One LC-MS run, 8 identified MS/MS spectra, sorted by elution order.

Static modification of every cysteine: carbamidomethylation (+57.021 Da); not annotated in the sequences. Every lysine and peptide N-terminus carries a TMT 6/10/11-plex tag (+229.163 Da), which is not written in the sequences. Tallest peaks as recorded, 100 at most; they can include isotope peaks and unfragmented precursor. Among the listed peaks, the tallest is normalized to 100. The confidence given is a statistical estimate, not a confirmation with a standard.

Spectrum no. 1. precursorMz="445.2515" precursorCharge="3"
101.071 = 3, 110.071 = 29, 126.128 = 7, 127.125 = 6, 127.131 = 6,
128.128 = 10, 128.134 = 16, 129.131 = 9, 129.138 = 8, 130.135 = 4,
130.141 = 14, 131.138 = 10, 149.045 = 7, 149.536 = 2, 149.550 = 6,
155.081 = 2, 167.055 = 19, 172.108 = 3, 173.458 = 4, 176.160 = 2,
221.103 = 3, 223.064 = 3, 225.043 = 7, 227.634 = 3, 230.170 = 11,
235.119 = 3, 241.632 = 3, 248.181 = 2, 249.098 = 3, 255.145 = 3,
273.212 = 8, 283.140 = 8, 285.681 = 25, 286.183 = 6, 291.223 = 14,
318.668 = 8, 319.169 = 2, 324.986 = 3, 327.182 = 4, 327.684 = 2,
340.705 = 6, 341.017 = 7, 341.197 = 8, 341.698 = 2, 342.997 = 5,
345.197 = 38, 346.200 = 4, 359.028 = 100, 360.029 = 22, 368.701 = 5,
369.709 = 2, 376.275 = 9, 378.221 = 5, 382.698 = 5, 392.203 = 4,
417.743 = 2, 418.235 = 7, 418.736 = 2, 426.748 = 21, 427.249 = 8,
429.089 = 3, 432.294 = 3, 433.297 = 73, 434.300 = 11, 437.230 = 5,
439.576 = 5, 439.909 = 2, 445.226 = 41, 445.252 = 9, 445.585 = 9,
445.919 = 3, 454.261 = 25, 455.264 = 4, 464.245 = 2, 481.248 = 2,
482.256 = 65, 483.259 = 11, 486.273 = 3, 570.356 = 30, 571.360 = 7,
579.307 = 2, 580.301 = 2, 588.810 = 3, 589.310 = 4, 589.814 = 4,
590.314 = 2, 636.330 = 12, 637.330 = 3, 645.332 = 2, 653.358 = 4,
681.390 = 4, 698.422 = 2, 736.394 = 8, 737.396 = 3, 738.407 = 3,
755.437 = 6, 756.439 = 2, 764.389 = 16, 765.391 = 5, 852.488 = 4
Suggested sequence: DHPGQHGK - 99%
Annotation:
ion	m/z
y(1) +K	376.275
y(2) +G	433.297
y(3) +H	570.356
y(3)^2	285.681
y(5) +GQ	755.437
y(5)^2	378.221
y(6) +P	852.488
y(6)^2	426.748
b(1) +D	345.197
b(2) +H	482.256
b(2)^2	241.632
b(3) +P	579.307
b(4) +G	636.330
b(4)^2	318.668
b(5) +Q	764.389
b(5)^2	382.698
y(4)-NH3	681.390
y(4)-NH3^2	341.197
y(5)-NH3^2	369.709
y(6)-NH3^2	418.235
b(2)-H2O	464.245
a(2)	454.261
a(5)	736.394
prec-NH3^3	439.576
prec^3	445.252
internal-PG	155.081
internal-HP	235.119
internal-PGQ	283.140
imm. Q	101.071
imm. H	110.071
whole tag	230.170
tag reporter	126.128
tag reporter	127.125
tag reporter	127.131
tag reporter	128.128
tag reporter	128.134
tag reporter	129.131
tag reporter	129.138
tag reporter	130.135
tag reporter	130.141
tag reporter	131.138
y(3)^2 iso1	286.183
b(4)^2 iso1	319.169
y(4)-NH3^2 iso1	341.698
b(1) iso1	346.200
y(6)-NH3^2 iso1	418.736
y(6)^2 iso1	427.249
y(2) iso1	434.300
prec-NH3^3 iso1	439.909
prec^3 iso1	445.585
prec^3 iso2	445.919
a(2) iso1	455.264
b(2) iso1	483.259
y(3) iso1	571.360
b(4) iso1	637.330
a(5) iso1	737.396
y(5) iso1	756.439
b(5) iso1	765.391

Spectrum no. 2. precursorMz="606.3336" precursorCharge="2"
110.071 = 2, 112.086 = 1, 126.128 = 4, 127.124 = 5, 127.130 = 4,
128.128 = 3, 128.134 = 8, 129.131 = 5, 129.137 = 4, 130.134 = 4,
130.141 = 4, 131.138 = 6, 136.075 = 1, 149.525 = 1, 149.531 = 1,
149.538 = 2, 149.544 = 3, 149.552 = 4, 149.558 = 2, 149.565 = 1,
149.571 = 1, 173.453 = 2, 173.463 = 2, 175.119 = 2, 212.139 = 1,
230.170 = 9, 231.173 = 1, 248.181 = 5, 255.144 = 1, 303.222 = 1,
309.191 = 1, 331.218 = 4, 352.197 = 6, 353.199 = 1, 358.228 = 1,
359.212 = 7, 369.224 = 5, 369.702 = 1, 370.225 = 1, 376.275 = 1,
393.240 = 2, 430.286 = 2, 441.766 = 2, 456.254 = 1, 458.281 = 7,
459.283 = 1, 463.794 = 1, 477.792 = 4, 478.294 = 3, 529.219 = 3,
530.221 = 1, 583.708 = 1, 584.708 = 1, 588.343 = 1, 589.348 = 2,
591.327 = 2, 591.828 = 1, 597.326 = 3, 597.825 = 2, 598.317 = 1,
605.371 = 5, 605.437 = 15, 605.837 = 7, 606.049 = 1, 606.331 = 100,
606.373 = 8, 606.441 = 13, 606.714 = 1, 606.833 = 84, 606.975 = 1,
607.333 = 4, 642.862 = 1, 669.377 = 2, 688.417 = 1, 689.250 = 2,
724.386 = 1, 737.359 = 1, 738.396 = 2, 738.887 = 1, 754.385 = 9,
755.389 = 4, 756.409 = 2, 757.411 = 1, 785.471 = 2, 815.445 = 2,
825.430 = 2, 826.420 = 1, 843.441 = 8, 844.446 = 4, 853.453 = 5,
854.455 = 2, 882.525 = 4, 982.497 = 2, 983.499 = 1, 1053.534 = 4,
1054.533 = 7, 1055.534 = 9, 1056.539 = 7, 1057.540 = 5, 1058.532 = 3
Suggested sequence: EVPNSSPPR - 99%
Annotation:
ion	m/z
y(1) +R	175.119
y(3) +PP	369.224
y(4) +S	456.254
y(7) +PNS	754.385
y(8) +V	853.453
b(1) +E	359.212
b(2) +V	458.281
b(4) +PN	669.377
b(5) +S	756.409
b(6) +S	843.441
y(2)-NH3	255.144
y(3)-NH3	352.197
y(7)-NH3	737.359
b(5)-H2O	738.396
b(6)-H2O	825.430
b(6)-NH3	826.420
a(1)	331.218
a(2)	430.286
a(6)	815.445
prec-H2O^2	597.326
prec^2	606.331
imm. R-NH3	112.086
whole tag	230.170
tag reporter	126.128
tag reporter	127.124
tag reporter	127.130
tag reporter	128.128
tag reporter	128.134
tag reporter	129.131
tag reporter	129.137
tag reporter	130.134
tag reporter	130.141
tag reporter	131.138
whole tag iso1	231.173
y(3)-NH3 iso1	353.199
y(3) iso1	370.225
b(2) iso1	459.283
prec-H2O^2 iso1	597.825
y(7) iso1	755.389
b(5) iso1	757.411
b(6) iso1	844.446
y(8) iso1	854.455

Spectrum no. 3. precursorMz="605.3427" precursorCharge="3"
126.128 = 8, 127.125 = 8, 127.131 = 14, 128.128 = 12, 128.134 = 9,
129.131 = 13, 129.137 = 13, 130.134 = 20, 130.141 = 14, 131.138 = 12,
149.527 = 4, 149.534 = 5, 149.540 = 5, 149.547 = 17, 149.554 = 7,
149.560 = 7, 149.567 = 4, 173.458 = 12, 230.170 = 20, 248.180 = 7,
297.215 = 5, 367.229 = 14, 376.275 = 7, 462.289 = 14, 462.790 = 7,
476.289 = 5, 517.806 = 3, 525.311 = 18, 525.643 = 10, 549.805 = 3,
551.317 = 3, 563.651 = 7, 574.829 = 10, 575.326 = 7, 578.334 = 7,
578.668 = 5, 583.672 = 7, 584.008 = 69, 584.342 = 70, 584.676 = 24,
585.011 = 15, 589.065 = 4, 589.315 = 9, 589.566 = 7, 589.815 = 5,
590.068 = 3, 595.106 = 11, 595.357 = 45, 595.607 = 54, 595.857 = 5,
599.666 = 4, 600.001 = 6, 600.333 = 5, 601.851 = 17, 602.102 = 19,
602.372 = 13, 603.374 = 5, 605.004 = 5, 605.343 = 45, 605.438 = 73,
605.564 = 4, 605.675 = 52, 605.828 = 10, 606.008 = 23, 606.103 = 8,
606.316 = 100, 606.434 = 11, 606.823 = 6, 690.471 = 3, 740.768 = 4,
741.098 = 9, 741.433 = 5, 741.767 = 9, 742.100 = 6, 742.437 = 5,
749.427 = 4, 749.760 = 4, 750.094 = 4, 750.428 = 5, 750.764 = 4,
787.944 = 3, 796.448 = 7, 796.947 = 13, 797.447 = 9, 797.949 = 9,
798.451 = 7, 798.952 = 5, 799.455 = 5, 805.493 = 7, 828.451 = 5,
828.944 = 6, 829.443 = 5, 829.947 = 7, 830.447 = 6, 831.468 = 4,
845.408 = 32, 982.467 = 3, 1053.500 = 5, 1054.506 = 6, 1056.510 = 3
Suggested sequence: KNSYM(+15.99)NPEK - 90%
Annotation:
ion	m/z
y(1) +K	376.275
y(3) +PE	602.372
b(4)^2	476.289
b(5)^2 +M(+15.99)	549.805
y(5)-CH4SO	799.455
prec-CH4SO^3	584.008
prec-NH3^3	599.666
prec^3	605.343
whole tag	230.170
tag reporter	126.128
tag reporter	127.125
tag reporter	127.131
tag reporter	128.128
tag reporter	128.134
tag reporter	129.131
tag reporter	129.137
tag reporter	130.134
tag reporter	130.141
tag reporter	131.138
prec-CH4SO^3 iso1	584.342
prec-CH4SO^3 iso2	584.676
prec-CH4SO^3 iso3	585.011
prec-NH3^3 iso1	600.001
prec-NH3^3 iso2	600.333
y(3) iso1	603.374
prec^3 iso1	605.675
prec^3 iso2	606.008

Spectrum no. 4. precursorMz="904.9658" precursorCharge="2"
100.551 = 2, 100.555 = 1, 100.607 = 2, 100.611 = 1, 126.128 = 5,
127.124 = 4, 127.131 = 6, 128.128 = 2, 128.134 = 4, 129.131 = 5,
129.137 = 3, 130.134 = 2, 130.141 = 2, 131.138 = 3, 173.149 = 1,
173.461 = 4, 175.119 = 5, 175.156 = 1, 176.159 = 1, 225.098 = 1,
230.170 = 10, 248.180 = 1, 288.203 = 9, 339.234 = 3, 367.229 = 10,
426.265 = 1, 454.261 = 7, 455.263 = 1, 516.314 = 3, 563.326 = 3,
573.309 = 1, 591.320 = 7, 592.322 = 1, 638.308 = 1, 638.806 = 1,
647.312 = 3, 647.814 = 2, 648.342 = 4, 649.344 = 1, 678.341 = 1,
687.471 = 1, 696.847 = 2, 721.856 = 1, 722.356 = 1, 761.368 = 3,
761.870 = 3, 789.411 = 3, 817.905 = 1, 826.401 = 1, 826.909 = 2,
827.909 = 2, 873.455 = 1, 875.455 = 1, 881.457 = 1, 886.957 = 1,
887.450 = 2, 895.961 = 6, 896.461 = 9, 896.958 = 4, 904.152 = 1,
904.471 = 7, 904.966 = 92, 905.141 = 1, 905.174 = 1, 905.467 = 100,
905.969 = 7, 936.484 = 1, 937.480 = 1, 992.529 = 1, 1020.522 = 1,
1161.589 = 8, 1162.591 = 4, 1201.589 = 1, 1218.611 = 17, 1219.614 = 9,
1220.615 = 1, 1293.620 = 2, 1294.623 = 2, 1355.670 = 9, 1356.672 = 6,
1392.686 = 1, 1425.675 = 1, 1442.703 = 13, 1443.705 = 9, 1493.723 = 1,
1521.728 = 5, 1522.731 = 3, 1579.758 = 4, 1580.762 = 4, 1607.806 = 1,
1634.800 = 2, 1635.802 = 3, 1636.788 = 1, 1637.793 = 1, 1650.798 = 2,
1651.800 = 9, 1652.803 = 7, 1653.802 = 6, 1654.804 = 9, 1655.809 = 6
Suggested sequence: HSHGPQFGSEVELR - 99%
Annotation:
ion	m/z
y(1) +R	175.119
y(2) +L	288.203
y(4) +VE	516.314
y(7) +GSE	789.411
y(8) +F	936.484
y(10) +PQ	1161.589
y(11) +G	1218.611
y(12) +H	1355.670
y(12)^2	678.341
y(13) +S	1442.703
y(13)^2	721.856
b(1) +H	367.229
b(2) +S	454.261
b(3) +H	591.320
b(4) +G	648.342
b(6) +PQ	873.455
b(7) +F	1020.522
b(10) +GSE	1293.620
b(10)^2	647.312
b(11) +V	1392.686
b(11)^2	696.847
b(12) +E	1521.728
b(12)^2	761.368
b(13) +L	1634.800
b(13)^2	817.905
y(11)-NH3	1201.589
y(13)-NH3	1425.675
b(3)-H2O	573.309
b(10)-H2O^2	638.308
a(1)	339.234
a(2)	426.265
a(3)	563.326
a(7)	992.529
prec-H2O^2	895.961
prec-NH3^2	896.461
prec^2	904.966
internal-SH	225.098
whole tag	230.170
tag reporter	126.128
tag reporter	127.124
tag reporter	127.131
tag reporter	128.128
tag reporter	128.134
tag reporter	129.131
tag reporter	129.137
tag reporter	130.134
tag reporter	130.141
tag reporter	131.138
b(2) iso1	455.263
b(3) iso1	592.322
b(10)-H2O^2 iso1	638.806
b(10)^2 iso1	647.814
b(4) iso1	649.344
y(13)^2 iso1	722.356
b(12)^2 iso1	761.870
prec-NH3^2 iso1	896.958
prec^2 iso1	905.467
prec^2 iso2	905.969
y(8) iso1	937.480
y(10) iso1	1162.591
y(11) iso1	1219.614
y(11) iso2	1220.615
b(10) iso1	1294.623
y(12) iso1	1356.672
y(13) iso1	1443.705
b(12) iso1	1522.731
b(13) iso1	1635.802

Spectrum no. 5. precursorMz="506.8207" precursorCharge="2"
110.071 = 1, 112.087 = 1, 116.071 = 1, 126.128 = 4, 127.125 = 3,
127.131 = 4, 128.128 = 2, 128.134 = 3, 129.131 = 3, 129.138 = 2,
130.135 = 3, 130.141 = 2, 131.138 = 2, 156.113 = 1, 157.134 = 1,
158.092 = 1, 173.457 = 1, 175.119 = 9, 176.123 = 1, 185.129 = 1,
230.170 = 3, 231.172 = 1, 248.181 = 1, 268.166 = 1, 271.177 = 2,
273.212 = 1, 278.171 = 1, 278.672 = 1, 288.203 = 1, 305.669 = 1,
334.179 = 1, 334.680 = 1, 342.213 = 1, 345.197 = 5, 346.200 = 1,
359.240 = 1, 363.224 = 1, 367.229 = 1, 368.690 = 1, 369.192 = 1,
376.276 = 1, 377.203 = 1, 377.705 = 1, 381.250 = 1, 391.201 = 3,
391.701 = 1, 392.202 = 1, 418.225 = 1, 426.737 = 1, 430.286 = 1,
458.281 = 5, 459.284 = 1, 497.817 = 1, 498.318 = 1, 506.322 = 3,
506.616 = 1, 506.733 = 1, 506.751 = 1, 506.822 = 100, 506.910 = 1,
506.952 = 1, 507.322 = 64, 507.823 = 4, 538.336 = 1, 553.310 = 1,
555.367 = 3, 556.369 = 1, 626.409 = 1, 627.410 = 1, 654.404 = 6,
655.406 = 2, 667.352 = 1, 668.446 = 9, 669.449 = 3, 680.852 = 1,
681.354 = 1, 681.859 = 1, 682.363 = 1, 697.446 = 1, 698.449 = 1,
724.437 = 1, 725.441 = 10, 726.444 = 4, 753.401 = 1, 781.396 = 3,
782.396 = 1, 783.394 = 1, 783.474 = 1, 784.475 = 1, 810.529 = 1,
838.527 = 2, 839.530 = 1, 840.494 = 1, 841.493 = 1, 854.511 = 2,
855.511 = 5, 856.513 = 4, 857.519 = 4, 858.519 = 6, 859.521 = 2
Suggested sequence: DLPVALR - 90%
Annotation:
ion	m/z
y(1) +R	175.119
y(2) +L	288.203
y(3) +A	359.240
y(5) +PV	555.367
y(6) +L	668.446
b(1) +D	345.197
b(2) +L	458.281
b(4) +PV	654.404
b(5) +A	725.441
b(6) +L	838.527
y(1)-NH3	158.092
y(2)-NH3	271.177
y(3)-NH3	342.213
y(5)-NH3	538.336
a(2)	430.286
a(4)	626.409
a(5)	697.446
a(6)	810.529
prec-H2O^2	497.817
prec^2	506.822
internal-AL-CO	157.134
internal-AL	185.129
internal-PVA	268.166
internal-LPVA	381.250
imm. R-NH3	112.087
whole tag	230.170
tag reporter	126.128
tag reporter	127.125
tag reporter	127.131
tag reporter	128.128
tag reporter	128.134
tag reporter	129.131
tag reporter	129.138
tag reporter	130.135
tag reporter	130.141
tag reporter	131.138
y(1) iso1	176.123
whole tag iso1	231.172
b(1) iso1	346.200
b(2) iso1	459.284
prec-H2O^2 iso1	498.318
prec^2 iso1	507.322
prec^2 iso2	507.823
y(5) iso1	556.369
a(4) iso1	627.410
b(4) iso1	655.406
y(6) iso1	669.449
a(5) iso1	698.449
b(5) iso1	726.444
b(6) iso1	839.530

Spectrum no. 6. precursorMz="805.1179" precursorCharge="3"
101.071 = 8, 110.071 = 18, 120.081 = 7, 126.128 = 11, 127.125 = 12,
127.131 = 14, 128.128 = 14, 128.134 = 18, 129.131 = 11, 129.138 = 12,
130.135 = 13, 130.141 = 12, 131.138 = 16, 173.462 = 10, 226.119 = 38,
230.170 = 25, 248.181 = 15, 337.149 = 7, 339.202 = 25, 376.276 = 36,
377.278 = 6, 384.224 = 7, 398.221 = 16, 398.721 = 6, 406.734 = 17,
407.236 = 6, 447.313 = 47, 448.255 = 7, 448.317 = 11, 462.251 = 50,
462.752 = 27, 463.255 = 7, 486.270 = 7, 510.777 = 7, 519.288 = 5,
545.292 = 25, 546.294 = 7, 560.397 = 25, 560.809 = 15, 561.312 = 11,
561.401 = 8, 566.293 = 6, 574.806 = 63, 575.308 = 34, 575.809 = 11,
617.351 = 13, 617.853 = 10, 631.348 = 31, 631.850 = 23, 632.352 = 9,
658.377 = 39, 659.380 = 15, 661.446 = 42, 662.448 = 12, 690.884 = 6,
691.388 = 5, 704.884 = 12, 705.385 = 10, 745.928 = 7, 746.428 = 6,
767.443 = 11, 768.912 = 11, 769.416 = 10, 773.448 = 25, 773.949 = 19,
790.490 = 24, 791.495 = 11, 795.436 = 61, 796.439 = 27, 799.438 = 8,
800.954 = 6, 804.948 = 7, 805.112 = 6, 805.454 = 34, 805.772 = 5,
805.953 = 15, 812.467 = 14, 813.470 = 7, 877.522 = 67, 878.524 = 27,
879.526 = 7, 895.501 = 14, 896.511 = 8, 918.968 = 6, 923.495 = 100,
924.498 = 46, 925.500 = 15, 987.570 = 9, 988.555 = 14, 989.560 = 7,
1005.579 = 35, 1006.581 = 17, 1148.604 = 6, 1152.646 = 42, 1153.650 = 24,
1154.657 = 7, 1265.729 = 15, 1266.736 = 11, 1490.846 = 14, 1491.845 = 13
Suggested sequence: WELHQPQLFQSETLAK - 99%
Annotation:
ion	m/z
y(1) +K	376.276
y(2) +A	447.313
y(3) +L	560.397
y(4) +T	661.446
y(5) +E	790.490
y(6) +S	877.522
y(7) +Q	1005.579
y(8) +F	1152.646
y(9) +L	1265.729
y(11) +PQ	1490.846
y(11)^2	745.928
b(2) +WE	545.292
b(3) +L	658.377
b(4) +H	795.436
b(4)^2	398.221
b(5) +Q	923.495
b(5)^2	462.251
b(6)^2 +P	510.777
b(7) +Q	1148.604
b(7)^2	574.806
b(8)^2 +L	631.348
b(9)^2 +F	704.884
b(10)^2 +Q	768.912
y(7)-H2O	987.570
y(7)-NH3	988.555
y(12)-H2O^2	800.954
b(7)-NH3^2	566.293
b(13)-NH3^2	918.968
a(4)	767.443
a(5)	895.501
prec-NH3^3	799.438
prec^3	805.112
internal-QP	226.119
internal-PQL	339.202
internal-PQLF	486.270
imm. Q	101.071
imm. H	110.071
imm. F	120.081
whole tag	230.170
tag reporter	126.128
tag reporter	127.125
tag reporter	127.131
tag reporter	128.128
tag reporter	128.134
tag reporter	129.131
tag reporter	129.138
tag reporter	130.135
tag reporter	130.141
tag reporter	131.138
y(1) iso1	377.278
b(4)^2 iso1	398.721
y(2) iso1	448.317
b(5)^2 iso1	462.752
b(5)^2 iso2	463.255
b(2) iso1	546.294
y(3) iso1	561.401
b(7)^2 iso1	575.308
b(7)^2 iso2	575.809
b(8)^2 iso1	631.850
b(8)^2 iso2	632.352
b(3) iso1	659.380
y(4) iso1	662.448
b(9)^2 iso1	705.385
y(11)^2 iso1	746.428
b(10)^2 iso1	769.416
y(5) iso1	791.495
b(4) iso1	796.439
y(6) iso1	878.524
y(6) iso2	879.526
a(5) iso1	896.511
b(5) iso1	924.498
b(5) iso2	925.500
y(7)-NH3 iso1	989.560
y(7) iso1	1006.581
y(8) iso1	1153.650
y(8) iso2	1154.657
y(9) iso1	1266.736
y(11) iso1	1491.845

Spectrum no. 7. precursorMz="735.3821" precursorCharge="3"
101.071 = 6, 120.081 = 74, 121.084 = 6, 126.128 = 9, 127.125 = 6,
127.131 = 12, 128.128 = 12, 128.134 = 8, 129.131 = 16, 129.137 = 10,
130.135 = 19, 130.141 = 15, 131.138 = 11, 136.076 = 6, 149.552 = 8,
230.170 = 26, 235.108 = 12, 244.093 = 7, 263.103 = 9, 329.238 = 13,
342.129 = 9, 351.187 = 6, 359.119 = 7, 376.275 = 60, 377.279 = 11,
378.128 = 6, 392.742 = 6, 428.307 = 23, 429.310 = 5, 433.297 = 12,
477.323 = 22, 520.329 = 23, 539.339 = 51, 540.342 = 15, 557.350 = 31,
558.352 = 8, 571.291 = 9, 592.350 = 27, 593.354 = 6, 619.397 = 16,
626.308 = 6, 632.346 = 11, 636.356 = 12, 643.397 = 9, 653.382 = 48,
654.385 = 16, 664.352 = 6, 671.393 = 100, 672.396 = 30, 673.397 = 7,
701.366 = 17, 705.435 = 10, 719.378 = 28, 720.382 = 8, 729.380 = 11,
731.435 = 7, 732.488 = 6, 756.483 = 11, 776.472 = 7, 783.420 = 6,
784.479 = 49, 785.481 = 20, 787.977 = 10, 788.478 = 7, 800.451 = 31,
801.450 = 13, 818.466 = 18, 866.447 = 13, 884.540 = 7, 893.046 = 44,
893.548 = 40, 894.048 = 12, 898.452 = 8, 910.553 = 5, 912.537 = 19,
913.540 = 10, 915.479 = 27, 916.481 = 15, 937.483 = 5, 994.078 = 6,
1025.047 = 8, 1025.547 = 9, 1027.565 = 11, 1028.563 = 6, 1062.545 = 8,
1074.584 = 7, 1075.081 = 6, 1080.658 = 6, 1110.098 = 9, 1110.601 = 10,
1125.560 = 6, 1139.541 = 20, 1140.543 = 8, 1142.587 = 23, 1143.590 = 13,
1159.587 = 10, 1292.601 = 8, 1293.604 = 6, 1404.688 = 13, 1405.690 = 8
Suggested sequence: VVENLQDDFDFNYK - 99%
Annotation:
ion	m/z
y(1) +K	376.275
y(2) +Y	539.339
y(3) +N	653.382
y(4) +F	800.451
y(5) +D	915.479
y(6) +F	1062.545
y(8) +DD	1292.601
b(1) +V	329.238
b(2) +V	428.307
b(3) +E	557.350
b(4) +N	671.393
b(5) +L	784.479
b(6) +Q	912.537
b(7) +D	1027.565
b(8) +D	1142.587
b(10) +FD	1404.688
y(3)-NH3	636.356
y(4)-NH3	783.420
y(5)-NH3	898.452
b(8)-NH3	1125.560
a(4)	643.397
a(5)	756.483
a(6)	884.540
prec-H2O^3	729.380
internal-DF-CO	235.108
internal-EN	244.093
internal-DF	263.103
internal-QDD	359.119
internal-DDF	378.128
imm. Q	101.071
imm. F	120.081
imm. Y	136.076
whole tag	230.170
tag reporter	126.128
tag reporter	127.125
tag reporter	127.131
tag reporter	128.128
tag reporter	128.134
tag reporter	129.131
tag reporter	129.137
tag reporter	130.135
tag reporter	130.141
tag reporter	131.138
imm. F iso1	121.084
y(1) iso1	377.279
b(2) iso1	429.310
y(2) iso1	540.342
b(3) iso1	558.352
y(3) iso1	654.385
b(4) iso1	672.396
b(4) iso2	673.397
b(5) iso1	785.481
y(4) iso1	801.450
b(6) iso1	913.540
y(5) iso1	916.481
b(7) iso1	1028.563
b(8) iso1	1143.590
y(8) iso1	1293.604
b(10) iso1	1405.690

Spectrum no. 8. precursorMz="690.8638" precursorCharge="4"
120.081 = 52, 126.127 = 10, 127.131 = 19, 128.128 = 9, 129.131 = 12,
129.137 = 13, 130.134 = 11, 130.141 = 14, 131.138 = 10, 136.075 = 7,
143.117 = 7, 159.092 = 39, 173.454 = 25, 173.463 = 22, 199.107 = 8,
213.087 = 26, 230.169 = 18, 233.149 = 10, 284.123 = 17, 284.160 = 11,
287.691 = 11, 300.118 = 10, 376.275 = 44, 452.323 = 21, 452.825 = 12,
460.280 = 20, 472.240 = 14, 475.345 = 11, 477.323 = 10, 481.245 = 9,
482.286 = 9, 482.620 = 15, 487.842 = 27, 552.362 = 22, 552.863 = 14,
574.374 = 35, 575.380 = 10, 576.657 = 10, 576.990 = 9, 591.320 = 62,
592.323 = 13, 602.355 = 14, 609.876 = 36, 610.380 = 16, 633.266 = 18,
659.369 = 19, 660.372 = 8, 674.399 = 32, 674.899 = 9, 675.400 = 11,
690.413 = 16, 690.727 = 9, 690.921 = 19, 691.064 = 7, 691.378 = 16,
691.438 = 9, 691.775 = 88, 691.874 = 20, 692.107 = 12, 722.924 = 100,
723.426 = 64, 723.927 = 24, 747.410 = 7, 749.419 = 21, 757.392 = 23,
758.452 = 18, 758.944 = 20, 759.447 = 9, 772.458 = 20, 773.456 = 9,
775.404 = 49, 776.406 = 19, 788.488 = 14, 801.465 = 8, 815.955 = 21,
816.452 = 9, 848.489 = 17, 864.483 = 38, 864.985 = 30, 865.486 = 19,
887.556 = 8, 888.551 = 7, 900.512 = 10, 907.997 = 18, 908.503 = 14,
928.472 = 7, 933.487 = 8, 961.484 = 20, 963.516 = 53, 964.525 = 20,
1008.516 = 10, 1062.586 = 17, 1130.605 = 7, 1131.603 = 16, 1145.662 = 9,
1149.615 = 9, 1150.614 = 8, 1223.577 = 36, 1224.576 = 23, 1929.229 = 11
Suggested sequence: VSGWLQTEFLSFQDGDFPTK - 90%
Annotation:
ion	m/z
y(1) +K	376.275
y(2) +T	477.323
y(3) +P	574.374
y(3)^2	287.691
y(7)	1008.516
b(4)	659.369
b(5) +L	772.458
b(6) +Q	900.512
b(8) +TE	1130.605
imm. F	120.081
imm. W	159.092
whole tag	230.169
tag reporter	126.127
tag reporter	127.131
tag reporter	128.128
tag reporter	129.131
tag reporter	129.137
tag reporter	130.134
tag reporter	130.141
tag reporter	131.138
y(3) iso1	575.380
b(4) iso1	660.372
b(5) iso1	773.456

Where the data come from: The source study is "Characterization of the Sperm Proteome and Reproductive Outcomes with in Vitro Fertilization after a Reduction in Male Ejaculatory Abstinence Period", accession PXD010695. Material from Homo sapiens was analysed. The study asks why semen from a short ejaculatory abstinence gives better sperm quality and IVF outcomes. Normal men gave a semen sample after 3–7 days of abstinence and a second one after 1–3 hours, and sperm proteomes and protein lysine modifications were compared between the two abstinence periods. Recorded for this sample: material: sperm from semen; clinical group: normal. Proteins were cut into peptides with trypsin. Precursors were fragmented using HCD; instrument: Orbitrap Fusion.